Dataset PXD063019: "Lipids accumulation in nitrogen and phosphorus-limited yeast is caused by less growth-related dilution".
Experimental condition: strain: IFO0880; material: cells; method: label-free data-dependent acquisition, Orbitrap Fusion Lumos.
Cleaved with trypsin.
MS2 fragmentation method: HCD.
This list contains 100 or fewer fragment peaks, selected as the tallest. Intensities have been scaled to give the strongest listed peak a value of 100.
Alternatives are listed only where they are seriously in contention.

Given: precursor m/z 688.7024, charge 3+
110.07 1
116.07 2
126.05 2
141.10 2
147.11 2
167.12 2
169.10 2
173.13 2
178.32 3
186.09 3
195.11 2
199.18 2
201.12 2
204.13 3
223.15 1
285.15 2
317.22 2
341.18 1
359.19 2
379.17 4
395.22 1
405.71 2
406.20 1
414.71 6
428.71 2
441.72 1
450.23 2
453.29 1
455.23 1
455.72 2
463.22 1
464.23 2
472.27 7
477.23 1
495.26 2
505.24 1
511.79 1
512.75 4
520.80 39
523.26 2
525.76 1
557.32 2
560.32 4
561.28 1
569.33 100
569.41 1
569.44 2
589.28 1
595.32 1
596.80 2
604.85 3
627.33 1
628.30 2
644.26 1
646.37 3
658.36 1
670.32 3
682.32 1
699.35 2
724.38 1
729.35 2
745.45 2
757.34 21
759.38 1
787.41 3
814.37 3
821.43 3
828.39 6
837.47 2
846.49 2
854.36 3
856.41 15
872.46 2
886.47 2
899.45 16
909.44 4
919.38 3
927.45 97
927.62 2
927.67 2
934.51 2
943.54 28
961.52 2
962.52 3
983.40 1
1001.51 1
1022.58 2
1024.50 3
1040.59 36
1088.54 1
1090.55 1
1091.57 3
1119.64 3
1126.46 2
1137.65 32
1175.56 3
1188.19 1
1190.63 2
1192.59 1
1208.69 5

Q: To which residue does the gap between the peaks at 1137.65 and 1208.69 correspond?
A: The interval measures 71.04 and matches alanine (A), residue mass 71.04.

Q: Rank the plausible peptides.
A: LDRENEVAPPPTVSLELGK
Match probability: 99%

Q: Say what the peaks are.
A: 569.33 (y11++); 927.45 (b8); 520.80 (y10++); 1040.59 (y10); 1137.65 (y11); 943.54 (y9); 757.34 (b6); 899.45 (a8); 856.41 (b7); 472.27 (y9++); 1208.69 (y12); 560.32 (y11-H2O++); 512.75 (b9++); 379.17 (b6++); 909.44 (b8-H2O); 604.85 (y12++); 1024.50 (b9); 1119.64 (y11-H2O); 646.37 (y6); 204.13 (y2); 745.45 (y7); 1022.58 (y10-H2O); 428.71 (b7++); 846.49 (y8); 317.22 (y3); 464.23 (b8++); 169.10 (int AP); 195.11 (int PP); 167.12 (int PP-CO); 147.11 (y1); 455.72 (b8-NH3++); 729.35 (a6); 201.12 (a2); 141.10 (int AP-CO); 628.30 (b5); 511.79 (y10-H2O++); 561.28 (b10++); 455.23 (b8-H2O++); 627.33 (int PTVSLE)
Apparently also in the isolation window: SLSSDVETPWVR, charge 2, m/z 688.34; its peaks: 589.28 (b6); 658.36 (y5); 787.41 (y6); 886.47 (y7); 1088.54 (y9); 1175.56 (y10)